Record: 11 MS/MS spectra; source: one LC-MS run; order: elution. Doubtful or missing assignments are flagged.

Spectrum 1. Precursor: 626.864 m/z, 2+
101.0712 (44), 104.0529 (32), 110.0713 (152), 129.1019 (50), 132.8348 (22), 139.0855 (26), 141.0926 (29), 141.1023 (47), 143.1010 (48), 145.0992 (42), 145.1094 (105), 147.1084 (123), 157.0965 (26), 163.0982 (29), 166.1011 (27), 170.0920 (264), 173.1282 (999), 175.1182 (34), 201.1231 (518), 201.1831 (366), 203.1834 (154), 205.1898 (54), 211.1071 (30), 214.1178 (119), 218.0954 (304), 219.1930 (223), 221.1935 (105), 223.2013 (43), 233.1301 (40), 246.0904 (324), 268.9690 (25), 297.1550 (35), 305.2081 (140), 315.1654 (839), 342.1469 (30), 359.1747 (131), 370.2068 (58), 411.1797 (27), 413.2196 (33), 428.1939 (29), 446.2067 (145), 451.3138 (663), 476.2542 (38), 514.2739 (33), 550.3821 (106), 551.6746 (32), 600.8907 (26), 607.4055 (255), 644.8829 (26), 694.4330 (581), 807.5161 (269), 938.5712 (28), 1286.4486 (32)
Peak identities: y(1) +K(itraq8) = 451.3138, y(2) +V = 550.3821, y(3) +G = 607.4055, y(4) +S = 694.4330, y(5) +L = 807.5161, y(6) +M = 938.5712, b(2) +TV = 201.1231, b(3) +N = 315.1654, b(4) +M = 446.2067, b(3)-H2O = 297.1550, b(4)-H2O = 428.1939, a(2) = 173.1282, GV-CO internal = 129.1019, GV internal = 157.0965, VN internal = 214.1178, NM-CO internal = 218.0954, NM internal = 246.0904, NML internal = 359.1747, imm(M) = 104.0529
Proposed peptides: {"TVNMLSGVK(itraq8)": "near certain"}
Monoisotopic mass: 1251.7164 Da
Intensity explained: 68%

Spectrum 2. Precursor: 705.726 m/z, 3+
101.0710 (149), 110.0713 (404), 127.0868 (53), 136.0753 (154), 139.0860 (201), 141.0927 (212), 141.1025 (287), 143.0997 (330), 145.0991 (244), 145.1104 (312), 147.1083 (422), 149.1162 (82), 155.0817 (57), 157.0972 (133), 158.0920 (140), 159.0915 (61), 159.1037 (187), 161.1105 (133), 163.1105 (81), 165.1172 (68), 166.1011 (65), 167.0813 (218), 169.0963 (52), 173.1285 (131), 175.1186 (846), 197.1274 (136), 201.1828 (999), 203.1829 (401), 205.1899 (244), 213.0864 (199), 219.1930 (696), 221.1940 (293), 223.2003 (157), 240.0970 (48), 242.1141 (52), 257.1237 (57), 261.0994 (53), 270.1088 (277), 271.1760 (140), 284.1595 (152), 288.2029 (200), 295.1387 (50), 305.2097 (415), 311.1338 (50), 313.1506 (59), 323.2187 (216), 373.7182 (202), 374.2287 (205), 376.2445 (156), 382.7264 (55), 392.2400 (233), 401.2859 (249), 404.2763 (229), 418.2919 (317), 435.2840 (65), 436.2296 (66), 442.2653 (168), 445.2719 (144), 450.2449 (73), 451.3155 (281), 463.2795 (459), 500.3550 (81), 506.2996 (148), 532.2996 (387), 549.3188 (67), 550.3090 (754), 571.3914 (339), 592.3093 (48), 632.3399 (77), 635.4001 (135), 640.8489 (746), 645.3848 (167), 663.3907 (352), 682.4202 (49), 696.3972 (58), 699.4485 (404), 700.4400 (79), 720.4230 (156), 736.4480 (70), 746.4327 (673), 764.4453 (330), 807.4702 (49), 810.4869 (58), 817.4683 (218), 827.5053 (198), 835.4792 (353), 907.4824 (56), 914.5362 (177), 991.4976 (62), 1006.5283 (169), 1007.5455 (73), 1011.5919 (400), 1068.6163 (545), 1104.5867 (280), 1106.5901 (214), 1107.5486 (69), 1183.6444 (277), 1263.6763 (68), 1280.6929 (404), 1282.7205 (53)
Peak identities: y(1) +R = 175.1186, y(2) +L = 288.2029, y(3) +I = 401.2859, y(4) +V = 500.3550, y(5) +A = 571.3914, y(6) +Q = 699.4485, y(7) +Q = 827.5053, y(8) +S = 914.5362, y(9) +P = 1011.5919, y(9)++ = 506.2996, y(10) +G = 1068.6163, y(11) +N(deam) = 1183.6444, y(12) +P = 1280.6929, y(12)++ = 640.8489, b(1) +(itraq8)-S = 392.2400, b(2) +A = 463.2795, b(3) +S = 550.3090, b(4) +L = 663.3907, b(5) +T = 764.4453, b(6) +A = 835.4792, b(9) +PN(deam)G = 1104.5867, y(1)-NH3 = 158.0920, y(2)-NH3 = 271.1760, y(6)-NH3 = 682.4202, y(7)-NH3 = 810.4869, y(12)-NH3 = 1263.6763, y(12)-NH3++ = 632.3399, b(2)-H2O = 445.2719, b(3)-H2O = 532.2996, b(4)-H2O = 645.3848, b(5)-H2O = 746.4327, b(6)-H2O = 817.4683, a(2) = 435.2840, a(4) = 635.4001, a(5) = 736.4480, GP-CO internal = 127.0868, AP-CO internal = 141.1025, GP internal = 155.0817, AP internal = 169.0963, PN(deam) internal = 213.0864, GPS internal = 242.1141, QQ internal = 257.1237, PN(deam)G internal = 270.1088, PSQ-H2O internal = 295.1387, PSQ internal = 313.1506, imm(Q) = 101.0710, tag ion = 305.2097
Proposed peptides: {"(itraq8)-SASLTAPN(deam)GPSQQAVILR": "near certain"}
Monoisotopic mass: 2114.1638 Da
Intensity explained: 55%

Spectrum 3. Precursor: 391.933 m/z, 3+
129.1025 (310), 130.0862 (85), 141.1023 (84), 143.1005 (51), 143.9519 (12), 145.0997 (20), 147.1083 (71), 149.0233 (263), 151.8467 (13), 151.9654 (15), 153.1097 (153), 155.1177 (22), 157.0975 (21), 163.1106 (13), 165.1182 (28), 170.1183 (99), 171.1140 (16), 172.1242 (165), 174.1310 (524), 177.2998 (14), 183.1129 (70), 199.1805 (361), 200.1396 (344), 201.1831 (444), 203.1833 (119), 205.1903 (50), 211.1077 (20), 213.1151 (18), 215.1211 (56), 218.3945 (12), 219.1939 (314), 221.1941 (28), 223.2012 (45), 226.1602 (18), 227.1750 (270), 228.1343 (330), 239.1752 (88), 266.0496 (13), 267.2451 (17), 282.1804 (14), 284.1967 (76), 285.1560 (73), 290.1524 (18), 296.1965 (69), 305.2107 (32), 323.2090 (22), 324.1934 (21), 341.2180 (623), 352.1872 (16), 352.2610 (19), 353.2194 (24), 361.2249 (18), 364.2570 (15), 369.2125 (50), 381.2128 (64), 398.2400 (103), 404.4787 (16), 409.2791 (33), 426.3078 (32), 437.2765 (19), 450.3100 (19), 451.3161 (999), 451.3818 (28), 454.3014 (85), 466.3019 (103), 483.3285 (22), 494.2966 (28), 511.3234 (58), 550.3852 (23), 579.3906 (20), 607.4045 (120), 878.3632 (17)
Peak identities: y(1) +K(itraq8) = 451.3161, y(1)++ = 226.1602, y(2) +V = 550.3852, y(3) +G = 607.4045, b(2) +LI = 227.1750, b(3) +N = 341.2180, b(4) +L = 454.3014, b(3)-H2O = 323.2090, b(3)-NH3 = 324.1934, b(4)-NH3 = 437.2765, a(2) = 199.1805, a(4) = 426.3078, LLG internal = 284.1967, NLLG internal = 398.2400, tag ion = 305.2107
Proposed peptides: {"LINLLGVK(itraq8)": "near certain"}
Monoisotopic mass: 1172.7799 Da
Intensity explained: 38%

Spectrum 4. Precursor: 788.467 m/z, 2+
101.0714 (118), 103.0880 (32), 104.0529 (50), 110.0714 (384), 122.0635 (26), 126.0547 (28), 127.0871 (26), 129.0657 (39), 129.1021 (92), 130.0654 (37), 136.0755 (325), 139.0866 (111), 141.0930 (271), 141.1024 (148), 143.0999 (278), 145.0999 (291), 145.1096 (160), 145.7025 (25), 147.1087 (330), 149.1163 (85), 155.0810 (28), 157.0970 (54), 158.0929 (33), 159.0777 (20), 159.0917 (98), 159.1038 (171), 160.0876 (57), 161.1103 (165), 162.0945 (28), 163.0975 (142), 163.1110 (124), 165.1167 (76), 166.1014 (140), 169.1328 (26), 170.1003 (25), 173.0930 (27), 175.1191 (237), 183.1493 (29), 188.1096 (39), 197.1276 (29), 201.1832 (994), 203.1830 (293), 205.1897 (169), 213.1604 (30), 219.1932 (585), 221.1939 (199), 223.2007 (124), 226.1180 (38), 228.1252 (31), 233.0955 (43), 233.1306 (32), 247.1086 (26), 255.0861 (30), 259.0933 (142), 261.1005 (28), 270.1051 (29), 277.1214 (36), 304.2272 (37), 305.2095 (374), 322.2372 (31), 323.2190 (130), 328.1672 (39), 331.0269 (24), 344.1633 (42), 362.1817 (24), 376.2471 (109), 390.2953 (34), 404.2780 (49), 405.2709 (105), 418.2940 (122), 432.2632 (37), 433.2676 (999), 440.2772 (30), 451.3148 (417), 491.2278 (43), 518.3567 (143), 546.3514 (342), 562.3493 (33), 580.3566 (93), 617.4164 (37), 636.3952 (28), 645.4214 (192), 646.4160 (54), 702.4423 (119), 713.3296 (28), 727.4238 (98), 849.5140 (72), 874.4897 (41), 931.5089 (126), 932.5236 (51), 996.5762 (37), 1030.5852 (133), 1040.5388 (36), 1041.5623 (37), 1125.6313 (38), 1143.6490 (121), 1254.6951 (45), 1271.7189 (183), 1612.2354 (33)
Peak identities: y(1) +K(itraq8) = 451.3148, y(2) +E = 580.3566, y(3) +F = 727.4238, y(4) +F = 874.4897, y(5) +G = 931.5089, y(6) +V = 1030.5852, y(7) +I = 1143.6490, b(1) +(itraq8)-Q = 433.2676, b(2) +I = 546.3514, b(3) +V = 645.4214, b(4) +G = 702.4423, b(5) +F = 849.5140, b(6) +F = 996.5762, b(7) +E = 1125.6313, y(2)-H2O = 562.3493, a(1) = 405.2709, a(2) = 518.3567, a(3) = 617.4164, imm(Q) = 101.0714, tag ion = 305.2095
Proposed peptides: {"(itraq8)-QIVGFFEK(itraq8)": "near certain"}
Monoisotopic mass: 1574.9282 Da
Intensity explained: 30%

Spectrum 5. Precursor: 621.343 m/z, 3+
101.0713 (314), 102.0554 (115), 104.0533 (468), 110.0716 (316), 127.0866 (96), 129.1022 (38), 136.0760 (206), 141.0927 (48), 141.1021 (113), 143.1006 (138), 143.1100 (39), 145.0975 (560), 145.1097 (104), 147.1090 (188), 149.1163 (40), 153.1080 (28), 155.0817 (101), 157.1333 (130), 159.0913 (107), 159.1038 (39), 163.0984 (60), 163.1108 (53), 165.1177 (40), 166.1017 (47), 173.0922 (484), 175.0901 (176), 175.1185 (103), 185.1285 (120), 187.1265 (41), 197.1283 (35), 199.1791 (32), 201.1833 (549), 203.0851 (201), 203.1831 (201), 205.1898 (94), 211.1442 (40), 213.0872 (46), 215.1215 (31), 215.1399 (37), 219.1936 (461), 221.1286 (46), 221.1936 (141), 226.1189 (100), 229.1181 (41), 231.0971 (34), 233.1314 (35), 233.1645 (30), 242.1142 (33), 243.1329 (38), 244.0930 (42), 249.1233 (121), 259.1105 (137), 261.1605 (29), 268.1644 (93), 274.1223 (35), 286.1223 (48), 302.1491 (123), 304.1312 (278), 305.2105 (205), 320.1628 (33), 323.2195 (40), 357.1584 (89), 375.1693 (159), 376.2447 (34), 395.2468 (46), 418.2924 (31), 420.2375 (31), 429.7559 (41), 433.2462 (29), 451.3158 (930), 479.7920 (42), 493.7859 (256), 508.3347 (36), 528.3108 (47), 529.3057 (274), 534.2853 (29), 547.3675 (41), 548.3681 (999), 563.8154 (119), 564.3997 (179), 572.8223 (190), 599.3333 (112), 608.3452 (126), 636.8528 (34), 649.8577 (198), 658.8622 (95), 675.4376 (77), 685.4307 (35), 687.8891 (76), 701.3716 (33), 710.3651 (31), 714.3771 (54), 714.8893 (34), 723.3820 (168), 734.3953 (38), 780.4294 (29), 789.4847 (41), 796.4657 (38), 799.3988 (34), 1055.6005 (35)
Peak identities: y(1) +K(itraq8) = 451.3158, y(2) +P = 548.3681, y(3) +H = 685.4307, y(6) +LEQ = 1055.6005, y(6)++ = 528.3108, y(9)++ +ATF = 687.8891, b(2) +TA = 173.0922, b(3) +M = 304.1312, b(4) +A = 375.1693, y(4)-NH3 = 796.4657, b(2)-H2O = 155.0817, b(3)-H2O = 286.1223, b(4)-H2O = 357.1584, a(2) = 145.0975, AMA internal = 274.1223, ATF-H2O internal = 302.1491, ATF internal = 320.1628, IATF internal = 433.2462, imm(Q) = 101.0713, imm(E) = 102.0554, imm(M) = 104.0533, imm(H) = 110.0716, tag ion = 305.2105
Proposed peptides: {"TAMAIATFLEQHPK(itraq8)": "near certain"}
Monoisotopic mass: 1861.0075 Da
Intensity explained: 44%

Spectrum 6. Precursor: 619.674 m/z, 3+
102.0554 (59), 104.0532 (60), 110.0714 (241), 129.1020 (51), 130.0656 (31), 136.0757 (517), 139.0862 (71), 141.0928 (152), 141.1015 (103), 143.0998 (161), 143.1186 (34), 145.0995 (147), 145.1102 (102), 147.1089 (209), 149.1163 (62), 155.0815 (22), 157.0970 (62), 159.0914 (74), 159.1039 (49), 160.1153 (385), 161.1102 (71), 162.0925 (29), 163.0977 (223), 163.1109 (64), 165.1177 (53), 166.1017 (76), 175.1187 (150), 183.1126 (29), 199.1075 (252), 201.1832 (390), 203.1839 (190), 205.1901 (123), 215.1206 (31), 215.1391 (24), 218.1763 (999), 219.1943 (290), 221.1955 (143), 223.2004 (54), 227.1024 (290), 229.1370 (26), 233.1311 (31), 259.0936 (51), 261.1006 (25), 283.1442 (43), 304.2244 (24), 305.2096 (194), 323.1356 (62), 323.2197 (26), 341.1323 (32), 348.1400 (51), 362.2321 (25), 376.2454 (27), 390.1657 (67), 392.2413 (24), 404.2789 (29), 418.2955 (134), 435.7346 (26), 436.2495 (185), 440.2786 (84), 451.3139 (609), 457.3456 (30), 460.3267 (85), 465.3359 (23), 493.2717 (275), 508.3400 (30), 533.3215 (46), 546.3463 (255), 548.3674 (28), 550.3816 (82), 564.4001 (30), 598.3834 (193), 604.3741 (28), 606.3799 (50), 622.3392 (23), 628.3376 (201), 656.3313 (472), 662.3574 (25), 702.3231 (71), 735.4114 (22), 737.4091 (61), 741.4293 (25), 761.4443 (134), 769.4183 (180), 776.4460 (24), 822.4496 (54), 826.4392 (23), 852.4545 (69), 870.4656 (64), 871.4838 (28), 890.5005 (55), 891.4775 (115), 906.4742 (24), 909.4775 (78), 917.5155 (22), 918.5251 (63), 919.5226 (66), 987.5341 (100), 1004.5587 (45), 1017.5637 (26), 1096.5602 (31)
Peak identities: y(1) +K(itraq8) = 451.3139, y(3) +FY = 761.4443, y(5) +PE = 987.5341, b(1) +(itraq8)-M = 436.2495, b(2) +G = 493.2717, b(3) +Y = 656.3313, b(4) +I = 769.4183, b(5) +T = 870.4656, b(7) +PE = 1096.5602, b(5)-H2O = 852.4545, a(3) = 628.3376, imm(E) = 102.0554, imm(M) = 104.0532, imm(Y) = 136.0757, tag ion = 305.2096
Proposed peptides: {"(itraq8)-MGYITPEFYK(itraq8)": "very likely"}
Monoisotopic mass: 1856.0004 Da
Intensity explained: 28%

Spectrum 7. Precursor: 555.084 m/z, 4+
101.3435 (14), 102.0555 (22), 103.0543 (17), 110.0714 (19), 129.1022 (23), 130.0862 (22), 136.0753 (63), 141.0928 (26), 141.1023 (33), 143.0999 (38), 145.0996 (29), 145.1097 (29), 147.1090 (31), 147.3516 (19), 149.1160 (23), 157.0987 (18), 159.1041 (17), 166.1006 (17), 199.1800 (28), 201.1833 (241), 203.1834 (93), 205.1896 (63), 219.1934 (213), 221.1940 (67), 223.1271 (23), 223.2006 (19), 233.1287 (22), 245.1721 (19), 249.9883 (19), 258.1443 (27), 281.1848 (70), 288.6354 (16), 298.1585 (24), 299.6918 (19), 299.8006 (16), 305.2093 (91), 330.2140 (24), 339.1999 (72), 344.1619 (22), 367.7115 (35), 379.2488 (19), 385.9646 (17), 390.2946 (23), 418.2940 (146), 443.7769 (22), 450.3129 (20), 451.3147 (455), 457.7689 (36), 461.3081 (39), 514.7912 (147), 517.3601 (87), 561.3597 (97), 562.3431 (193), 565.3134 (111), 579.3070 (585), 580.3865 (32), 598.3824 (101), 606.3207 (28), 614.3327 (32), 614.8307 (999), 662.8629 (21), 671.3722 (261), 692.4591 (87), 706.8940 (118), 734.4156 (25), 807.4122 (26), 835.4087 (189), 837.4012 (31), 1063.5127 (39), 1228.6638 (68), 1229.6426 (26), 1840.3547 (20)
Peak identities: y(1) +K(itraq8) = 451.3147, b(1) +(itraq8)-L = 418.2940, b(11) = 1228.6638, a(1) = 390.2946, imm(E) = 102.0555
Proposed peptides: {"(itraq8)-LAPGGGEAAEALAPRVK(itraq8) with an M+2 precursor": "toss-up"}

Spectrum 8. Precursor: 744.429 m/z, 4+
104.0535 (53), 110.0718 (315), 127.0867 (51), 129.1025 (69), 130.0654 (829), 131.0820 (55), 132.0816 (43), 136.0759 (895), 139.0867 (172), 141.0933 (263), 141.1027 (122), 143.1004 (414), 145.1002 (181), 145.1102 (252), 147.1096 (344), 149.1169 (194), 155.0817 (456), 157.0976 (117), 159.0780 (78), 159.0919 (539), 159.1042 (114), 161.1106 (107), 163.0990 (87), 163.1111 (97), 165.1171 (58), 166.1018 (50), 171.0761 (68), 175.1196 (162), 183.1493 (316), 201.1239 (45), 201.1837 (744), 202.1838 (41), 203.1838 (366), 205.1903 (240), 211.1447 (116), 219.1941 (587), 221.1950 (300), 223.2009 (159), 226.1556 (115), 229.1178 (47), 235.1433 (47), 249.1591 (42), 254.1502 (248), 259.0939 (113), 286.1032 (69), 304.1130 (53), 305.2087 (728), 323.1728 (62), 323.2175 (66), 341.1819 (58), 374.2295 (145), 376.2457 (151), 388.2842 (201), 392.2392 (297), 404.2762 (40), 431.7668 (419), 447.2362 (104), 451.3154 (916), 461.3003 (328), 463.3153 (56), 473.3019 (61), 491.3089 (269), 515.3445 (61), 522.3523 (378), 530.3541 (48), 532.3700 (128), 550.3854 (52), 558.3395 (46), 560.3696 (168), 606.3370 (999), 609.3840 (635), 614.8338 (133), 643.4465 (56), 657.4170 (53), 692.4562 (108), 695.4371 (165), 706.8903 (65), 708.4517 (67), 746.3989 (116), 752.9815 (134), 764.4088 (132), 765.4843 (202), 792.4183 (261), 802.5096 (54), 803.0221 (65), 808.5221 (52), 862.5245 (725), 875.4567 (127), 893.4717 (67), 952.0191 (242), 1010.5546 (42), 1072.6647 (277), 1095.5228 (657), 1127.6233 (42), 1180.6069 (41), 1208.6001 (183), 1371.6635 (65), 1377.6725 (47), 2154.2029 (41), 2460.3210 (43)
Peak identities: y(1) +K(itraq8) = 451.3154, y(2) +A = 522.3523, y(3) +S = 609.3840, y(4) +V = 708.4517, y(5) +G = 765.4843, y(6) +P = 862.5245, y(6)++ = 431.7668, y(8) +PL = 1072.6647, y(9)++ +K(itraq8) = 752.9815, b(1) +(itraq8)-S = 392.2392, b(2) +V = 491.3089, b(3) +D = 606.3370, b(4) +W = 792.4183, b(5) +T = 893.4717, b(7) +SD = 1095.5228, b(8) +I = 1208.6001, y(5)-H2O++ = 374.2295, b(2)-H2O = 473.3019, b(5)-H2O = 875.4567, a(2) = 463.3153, a(8) = 1180.6069, PGV internal = 254.1502, TSD-H2O internal = 286.1032, TSD internal = 304.1130, PGVS internal = 341.1819, imm(W) = 159.0919, tag ion = 305.2087
Proposed peptides: {"(itraq8)-SVDWTSDIFIK(itraq8)PLPGVSAK(itraq8) with an M+2 precursor": "very likely"}
Monoisotopic mass: 2971.7151 Da
Intensity explained: 42%

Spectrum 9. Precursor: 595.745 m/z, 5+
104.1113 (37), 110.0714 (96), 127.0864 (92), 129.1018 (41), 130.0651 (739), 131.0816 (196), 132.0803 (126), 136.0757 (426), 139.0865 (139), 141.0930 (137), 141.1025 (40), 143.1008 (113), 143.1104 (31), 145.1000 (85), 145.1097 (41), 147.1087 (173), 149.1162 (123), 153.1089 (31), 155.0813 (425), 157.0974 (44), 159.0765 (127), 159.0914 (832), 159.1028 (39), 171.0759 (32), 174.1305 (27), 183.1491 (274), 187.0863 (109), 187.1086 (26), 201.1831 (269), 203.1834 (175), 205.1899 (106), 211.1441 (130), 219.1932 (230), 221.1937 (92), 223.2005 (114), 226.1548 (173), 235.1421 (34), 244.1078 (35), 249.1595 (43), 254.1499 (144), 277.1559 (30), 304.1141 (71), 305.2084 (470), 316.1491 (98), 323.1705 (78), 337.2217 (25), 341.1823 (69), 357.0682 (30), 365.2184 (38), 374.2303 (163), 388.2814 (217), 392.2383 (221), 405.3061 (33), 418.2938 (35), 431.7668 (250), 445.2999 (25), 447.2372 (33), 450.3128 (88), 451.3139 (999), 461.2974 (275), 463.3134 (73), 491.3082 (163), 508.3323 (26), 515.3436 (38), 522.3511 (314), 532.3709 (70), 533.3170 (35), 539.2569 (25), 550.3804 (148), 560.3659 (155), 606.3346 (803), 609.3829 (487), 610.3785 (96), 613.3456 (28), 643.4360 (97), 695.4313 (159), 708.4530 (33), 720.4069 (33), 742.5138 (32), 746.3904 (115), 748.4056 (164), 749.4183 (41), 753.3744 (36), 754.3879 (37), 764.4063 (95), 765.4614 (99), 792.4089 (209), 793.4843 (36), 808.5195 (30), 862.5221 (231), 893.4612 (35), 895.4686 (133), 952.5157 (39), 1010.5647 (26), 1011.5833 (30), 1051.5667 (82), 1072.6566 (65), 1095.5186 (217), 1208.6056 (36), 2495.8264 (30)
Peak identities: y(1) +K(itraq8) = 451.3139, y(2) +A = 522.3511, y(3) +S = 609.3829, y(4) +V = 708.4530, y(6) +PG = 862.5221, y(6)++ = 431.7668, y(8) +PL = 1072.6566, b(1) +(itraq8)-S = 392.2383, b(2) +V = 491.3082, b(3) +D = 606.3346, b(4) +W = 792.4089, b(5) +T = 893.4612, b(7) +SD = 1095.5186, b(8) +I = 1208.6056, y(5)-H2O++ = 374.2303, a(2) = 463.3134, PGV internal = 254.1499, TSD internal = 304.1141, SDI internal = 316.1491, PLPG internal = 365.2184, IK(itraq8)P internal = 643.4360, imm(W) = 159.0914, tag ion = 305.2084
Proposed peptides: {"(itraq8)-SVDWTSDIFIK(itraq8)PLPGVSAK(itraq8) with an M+2 precursor": "very likely"}
Monoisotopic mass: 2971.7151 Da
Intensity explained: 43%

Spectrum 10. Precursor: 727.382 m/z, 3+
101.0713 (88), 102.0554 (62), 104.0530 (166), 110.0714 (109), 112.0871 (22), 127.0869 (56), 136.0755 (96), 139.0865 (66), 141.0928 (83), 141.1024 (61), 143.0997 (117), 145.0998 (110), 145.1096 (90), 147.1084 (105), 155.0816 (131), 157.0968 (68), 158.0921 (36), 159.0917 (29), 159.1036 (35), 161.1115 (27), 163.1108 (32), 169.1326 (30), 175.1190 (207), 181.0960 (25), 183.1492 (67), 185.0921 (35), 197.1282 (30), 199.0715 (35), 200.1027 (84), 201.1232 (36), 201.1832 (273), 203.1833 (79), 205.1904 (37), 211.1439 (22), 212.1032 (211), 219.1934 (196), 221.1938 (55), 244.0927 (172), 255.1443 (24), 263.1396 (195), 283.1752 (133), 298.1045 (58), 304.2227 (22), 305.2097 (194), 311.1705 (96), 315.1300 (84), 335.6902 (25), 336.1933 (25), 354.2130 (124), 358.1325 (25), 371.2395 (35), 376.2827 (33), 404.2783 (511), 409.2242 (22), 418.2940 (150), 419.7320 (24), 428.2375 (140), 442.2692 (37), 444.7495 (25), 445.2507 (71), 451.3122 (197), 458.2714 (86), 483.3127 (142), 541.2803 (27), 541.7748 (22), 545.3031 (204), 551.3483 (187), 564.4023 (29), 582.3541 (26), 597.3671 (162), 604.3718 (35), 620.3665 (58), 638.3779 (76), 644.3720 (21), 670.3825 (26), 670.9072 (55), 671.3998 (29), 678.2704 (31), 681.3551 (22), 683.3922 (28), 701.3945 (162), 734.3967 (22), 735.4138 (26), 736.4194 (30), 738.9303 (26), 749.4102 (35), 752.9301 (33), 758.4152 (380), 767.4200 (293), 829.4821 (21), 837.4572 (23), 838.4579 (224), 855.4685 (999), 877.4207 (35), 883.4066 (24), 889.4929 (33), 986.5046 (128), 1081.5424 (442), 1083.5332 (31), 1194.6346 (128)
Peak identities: y(1) +R = 175.1190, y(3) +PV = 371.2395, y(4) +S = 458.2714, y(5) +S = 545.3031, y(6) +V = 644.3720, y(7) +G = 701.3945, y(8) +G = 758.4152, y(9) +P = 855.4685, y(9)++ = 428.2375, y(10) +M = 986.5046, b(1) +(itraq8)-I = 418.2940, y(1)-NH3 = 158.0921, y(3)-NH3 = 354.2130, y(9)-H2O = 837.4572, PGG internal = 212.1032, PGGV internal = 311.1705, imm(E) = 102.0554, imm(M) = 104.0530, imm(R-NH3) = 112.0871, tag ion = 305.2097, y(9)-H2O M+1 = 838.4579
Proposed peptides: {"(itraq8)-IFAEAQ(deam)DLMPGGVSSPVR with an M+1 precursor": "likely", "(itraq8)-IFAEAQDLMPGGVSSPVR with an M+2 precursor": "long shot"}

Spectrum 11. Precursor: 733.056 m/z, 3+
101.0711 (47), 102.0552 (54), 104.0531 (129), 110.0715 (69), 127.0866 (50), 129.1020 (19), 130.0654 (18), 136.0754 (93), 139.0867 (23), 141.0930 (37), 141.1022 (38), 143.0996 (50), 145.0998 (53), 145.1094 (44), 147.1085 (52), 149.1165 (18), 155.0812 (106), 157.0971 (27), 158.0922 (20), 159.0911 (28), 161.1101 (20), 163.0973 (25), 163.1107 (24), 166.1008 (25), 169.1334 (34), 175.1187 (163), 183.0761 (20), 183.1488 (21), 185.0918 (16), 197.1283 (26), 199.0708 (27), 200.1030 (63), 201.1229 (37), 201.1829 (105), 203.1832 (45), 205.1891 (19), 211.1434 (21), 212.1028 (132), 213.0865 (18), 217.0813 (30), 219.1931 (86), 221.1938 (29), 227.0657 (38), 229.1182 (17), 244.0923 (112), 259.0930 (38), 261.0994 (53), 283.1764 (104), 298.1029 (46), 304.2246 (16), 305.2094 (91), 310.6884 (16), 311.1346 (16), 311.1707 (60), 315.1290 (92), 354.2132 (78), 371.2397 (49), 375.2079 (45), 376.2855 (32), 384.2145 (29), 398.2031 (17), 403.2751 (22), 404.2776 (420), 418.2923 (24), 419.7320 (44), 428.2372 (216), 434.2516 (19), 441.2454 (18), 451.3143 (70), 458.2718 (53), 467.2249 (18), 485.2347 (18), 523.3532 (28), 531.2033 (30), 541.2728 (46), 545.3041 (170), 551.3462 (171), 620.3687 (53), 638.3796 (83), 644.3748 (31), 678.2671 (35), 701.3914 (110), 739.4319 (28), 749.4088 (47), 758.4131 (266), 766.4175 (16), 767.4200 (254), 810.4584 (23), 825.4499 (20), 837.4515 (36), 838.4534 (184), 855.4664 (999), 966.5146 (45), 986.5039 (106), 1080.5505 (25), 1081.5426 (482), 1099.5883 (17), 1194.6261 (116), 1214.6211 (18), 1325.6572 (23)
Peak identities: y(1) +R = 175.1187, y(3) +PV = 371.2397, y(4) +S = 458.2718, y(5) +S = 545.3041, y(6) +V = 644.3748, y(7) +G = 701.3914, y(8) +G = 758.4131, y(9) +P = 855.4664, y(9)++ = 428.2372, b(1) +(itraq8)-I = 418.2923, y(1)-NH3 = 158.0922, y(3)-NH3 = 354.2132, y(4)-NH3 = 441.2454, y(9)-H2O = 837.4515, PGG internal = 212.1028, PGGV internal = 311.1707, AQD internal = 315.1290, PGGVS internal = 398.2031, PGGVSS internal = 485.2347, imm(Q) = 101.0711, imm(E) = 102.0552, imm(M) = 104.0531, tag ion = 305.2094, y(9)-H2O M+1 = 838.4534
Proposed peptides: {"(itraq8)-IFAEAQDLM(ox)PGGVSSPVR with an M+3 precursor": "very likely"}
Monoisotopic mass: 2193.1407 Da
Intensity explained: 42%

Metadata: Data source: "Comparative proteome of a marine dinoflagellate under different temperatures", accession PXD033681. Source species: Prorocentrum donghaiense. Trizol protein extraction, reduction/alkylation, trypsin digestion, C18 desalting, iTRAQ 8-plex labelling, high-pH reversed-phase fractionation, nano-LC-MS/MS on a Q Exactive. Conditions of this sample: material: cells; medium: K medium in filtered seawater (30 psu); itraq mix: 19, 22, 25 and 28 °C, two biological replicates each. Proteolytic enzyme: trypsin. MS instrument: Q Exactive | fragmentation: HCD.